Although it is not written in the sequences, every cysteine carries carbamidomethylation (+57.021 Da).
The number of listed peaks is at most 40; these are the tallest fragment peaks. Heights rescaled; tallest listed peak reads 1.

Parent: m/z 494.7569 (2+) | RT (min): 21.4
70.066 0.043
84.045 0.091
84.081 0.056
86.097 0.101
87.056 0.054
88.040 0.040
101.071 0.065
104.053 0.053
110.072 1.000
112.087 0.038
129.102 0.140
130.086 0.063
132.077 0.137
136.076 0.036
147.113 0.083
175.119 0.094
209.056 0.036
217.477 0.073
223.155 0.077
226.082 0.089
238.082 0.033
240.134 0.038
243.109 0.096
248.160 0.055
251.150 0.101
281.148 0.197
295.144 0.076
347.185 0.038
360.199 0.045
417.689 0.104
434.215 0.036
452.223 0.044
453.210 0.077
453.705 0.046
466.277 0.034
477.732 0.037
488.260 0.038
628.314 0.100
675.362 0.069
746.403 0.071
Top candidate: NQAADQITK
Estimated probability: 99%
Modified residues: none | Molecular formula: C40H69N13O16 | Theoretical neutral mass: 987.4985 Da | Error: +0.7 ppm | Protein: Succinate--CoA ligase [GDP-forming] subunit beta, mitochondrial (Suclg2, Q9Z2I8) | Protein positions: 220-228 | Observed mass: 987.499 Da | Residues whose order the peaks leave open: N1-Q2, A4-I7
Peak assignments:
imm Q-NH3 84.045
imm K-NH3 84.081
imm L/I 86.097
a1 87.056
imm D 88.040
imm Q 101.071
y1-H2O 129.102
y1-NH3 130.086
y1 147.113
b2-NH3 226.082
b2 243.109
y2 248.160
y6 675.362
y7 746.403

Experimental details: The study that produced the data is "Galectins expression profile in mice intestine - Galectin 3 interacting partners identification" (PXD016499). The analysed material came from Mus musculus. Experimental condition: strain: C57BL/6; material: jejunum enterocytes. Proteolysis was carried out with trypsin. Tandem mass spectra were obtained by HCD.